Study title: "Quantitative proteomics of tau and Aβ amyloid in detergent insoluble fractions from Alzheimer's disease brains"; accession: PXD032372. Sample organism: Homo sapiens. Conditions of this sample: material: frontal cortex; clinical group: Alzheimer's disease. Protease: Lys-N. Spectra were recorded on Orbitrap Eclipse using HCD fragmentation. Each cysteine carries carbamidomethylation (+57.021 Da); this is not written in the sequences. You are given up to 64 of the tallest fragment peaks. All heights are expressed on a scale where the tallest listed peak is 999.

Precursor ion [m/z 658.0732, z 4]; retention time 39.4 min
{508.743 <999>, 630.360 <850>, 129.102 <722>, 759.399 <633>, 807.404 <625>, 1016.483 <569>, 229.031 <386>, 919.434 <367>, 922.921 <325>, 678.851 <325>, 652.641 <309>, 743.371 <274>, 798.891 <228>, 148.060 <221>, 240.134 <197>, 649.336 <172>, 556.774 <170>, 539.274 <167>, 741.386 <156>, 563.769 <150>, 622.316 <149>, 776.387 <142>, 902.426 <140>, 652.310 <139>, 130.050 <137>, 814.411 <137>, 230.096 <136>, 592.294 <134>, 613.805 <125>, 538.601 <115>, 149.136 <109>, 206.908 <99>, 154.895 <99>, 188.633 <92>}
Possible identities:
1. KEEKEAEEKAALEQPCEGSLTRP - 90%
Modified residues: only the fixed ones | Molecular formula: C109H181N31O42S | Matched intensity: 60% | Cleavages seen: 7 of 22 | Protein match: Complexin-2 (CPLX2, Q6PUV4) | Stretches of unproven order: K1-A11, G18-P23
Annotated peaks: 240.134 = b(2)-H2O | 508.743 = y(9) 2+ | 538.601 = b(14) 3+ | 563.769 = y(10)-H2O 2+ | 613.805 = b(11)-NH3 2+ | 622.316 = b(11) 2+ | 630.360 = y(6) | 678.851 = b(12) 2+ | 741.386 = y(7)-H2O | 743.371 = b(13) 2+ | 759.399 = y(7) | 798.891 = b(14)-NH3 2+ | 807.404 = b(14) 2+ | 919.434 = y(8) | 1016.483 = y(9)